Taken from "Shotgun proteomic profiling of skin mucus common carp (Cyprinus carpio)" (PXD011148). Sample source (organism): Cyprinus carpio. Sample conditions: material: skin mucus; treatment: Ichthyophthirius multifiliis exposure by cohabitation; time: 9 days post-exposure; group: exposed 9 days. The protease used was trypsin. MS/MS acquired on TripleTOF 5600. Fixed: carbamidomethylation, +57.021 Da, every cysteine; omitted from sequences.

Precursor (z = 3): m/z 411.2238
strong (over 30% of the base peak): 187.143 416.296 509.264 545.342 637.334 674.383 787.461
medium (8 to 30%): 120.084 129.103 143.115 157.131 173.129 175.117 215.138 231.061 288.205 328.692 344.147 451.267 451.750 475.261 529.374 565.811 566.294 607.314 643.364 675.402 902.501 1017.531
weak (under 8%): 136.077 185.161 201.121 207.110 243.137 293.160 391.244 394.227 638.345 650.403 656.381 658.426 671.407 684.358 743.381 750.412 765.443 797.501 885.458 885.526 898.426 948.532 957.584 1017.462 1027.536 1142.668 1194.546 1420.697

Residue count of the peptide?
10 residues.

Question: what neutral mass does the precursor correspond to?
Computed: 1230.650 Da. Method: (m/z − 1.00728) × 3.

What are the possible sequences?
TIDDLEEKLR
ID confidence: 0.99

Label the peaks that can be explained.
y5 at 674.38, y8 2+ at 509.26, a2 at 187.14, y4 at 545.34, y6 at 787.46, y3 at 416.30, int IDD at 344.15, b2 at 215.14, y9 2+ at 565.81, y1 at 175.12, y7 2+ at 451.75, y2 at 288.21, y7 at 902.50, y8 at 1017.53, int DD at 231.06, y5-H2O 2+ at 328.69, y5-H2O at 656.38, y7-NH3 at 885.46

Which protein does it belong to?
Tropomyosin alpha-3 chain isoform X1 (LOC109078028, A0A8C1G3J6), residues 252 to 261; number of other genes with the same peptide: 1.